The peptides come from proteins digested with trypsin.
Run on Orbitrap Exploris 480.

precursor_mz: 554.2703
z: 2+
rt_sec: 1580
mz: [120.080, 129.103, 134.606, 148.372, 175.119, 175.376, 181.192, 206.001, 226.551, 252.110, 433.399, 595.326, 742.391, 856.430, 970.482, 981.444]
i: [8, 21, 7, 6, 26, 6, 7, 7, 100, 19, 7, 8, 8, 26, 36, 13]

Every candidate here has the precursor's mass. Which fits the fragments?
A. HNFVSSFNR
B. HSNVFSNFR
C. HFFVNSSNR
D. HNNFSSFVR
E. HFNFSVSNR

Candidate D. Matched b and y ions per candidate: 4 for A, 2 for B, 2 for C, 6 for D and 2 for E.

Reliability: confident
Assigned peaks:
| m/z | ion |
|---|---|
| 120.08 | immonium F |
| 175.12 | y1 |
| 252.11 | b2 |
| 595.33 | y5 |
| 742.39 | y6 |
| 856.43 | y7 |
| 970.48 | y8 |